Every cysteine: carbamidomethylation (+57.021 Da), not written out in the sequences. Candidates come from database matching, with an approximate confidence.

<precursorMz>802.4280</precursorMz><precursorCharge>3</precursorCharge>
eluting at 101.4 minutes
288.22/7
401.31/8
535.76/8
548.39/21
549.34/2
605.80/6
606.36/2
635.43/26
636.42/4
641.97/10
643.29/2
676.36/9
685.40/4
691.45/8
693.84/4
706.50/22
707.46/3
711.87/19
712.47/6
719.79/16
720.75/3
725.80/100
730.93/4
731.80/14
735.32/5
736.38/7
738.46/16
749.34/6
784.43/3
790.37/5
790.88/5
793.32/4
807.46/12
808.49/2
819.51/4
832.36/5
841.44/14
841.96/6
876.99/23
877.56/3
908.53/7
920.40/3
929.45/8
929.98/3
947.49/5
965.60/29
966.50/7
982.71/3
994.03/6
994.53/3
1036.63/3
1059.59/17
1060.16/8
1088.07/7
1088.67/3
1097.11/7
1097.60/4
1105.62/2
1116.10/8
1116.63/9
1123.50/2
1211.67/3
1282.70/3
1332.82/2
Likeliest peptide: LVPPQGVQYTQASAGTTASFLLR
Probability correct: 0.99
Calculated mass: 2404.2751 Da
Precursor error: -5.4 ppm
Share of listed intensity explained: 51%
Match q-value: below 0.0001
Protein's organism: Prymnesium parvum
Measured neutral mass: 2404.262 Da
Residues whose order the peaks leave open: L1-V2, P3-V7, T10-Q11
Fragment ions:
288.22/7 y2
401.31/8 y3
535.76/8 ?
548.39/21 y4
549.34/2 y4 isotope
605.80/6 ?
606.36/2 b11++
635.43/26 y5
636.42/4 y5 isotope
641.97/10 b12++
643.29/2 ?
676.36/9 b13-H2O++
685.40/4 b13++
691.45/8 b7
693.84/4 ?
706.50/22 y6
707.46/3 y6 isotope
711.87/19 b14-H2O++
712.47/6 ?
719.79/16 ?
720.75/3 ?
725.80/100 ?
730.93/4 ?
731.80/14 ?
735.32/5 ?
736.38/7 ?
738.46/16 ?
749.34/6 ?
784.43/3 ?
790.37/5 ?
790.88/5 ?
793.32/4 ?
807.46/12 y7
808.49/2 y7 isotope
819.51/4 b8
832.36/5 ?
841.44/14 b17-H2O++
841.96/6 ?
876.99/23 b18-H2O++
877.56/3 ?
908.53/7 y8
920.40/3 ?
929.45/8 ?
929.98/3 ?
947.49/5 ?
965.60/29 y9
966.50/7 y9 isotope
982.71/3 b9
994.03/6 b20-H2O++
994.53/3 ?
1036.63/3 y10
1059.59/17 b21++
1060.16/8 ?
1088.07/7 ?
1088.67/3 ?
1097.11/7 y21++
1097.60/4 ?
1105.62/2 y11-H2O
1116.10/8 b22++
1116.63/9 ?
1123.50/2 ?
1211.67/3 b11
1282.70/3 b12
1332.82/2 ?

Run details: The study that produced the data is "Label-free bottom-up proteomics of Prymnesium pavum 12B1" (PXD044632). The analysed material came from Prymnesium parvum. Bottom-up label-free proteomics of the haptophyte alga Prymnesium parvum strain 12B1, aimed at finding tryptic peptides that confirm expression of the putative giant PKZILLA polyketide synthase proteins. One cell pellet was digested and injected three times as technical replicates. Sample details: strain: 12B1; material: lyophilized cell pellet; extract: tryptic peptides (urea/SDS lysate). Enzymatic digestion was performed using trypsin. Fragmentation was carried out by CID, with Orbitrap Fusion as the instrument. Low-resolution MS/MS; allow 0.5 m/z on fragment masses.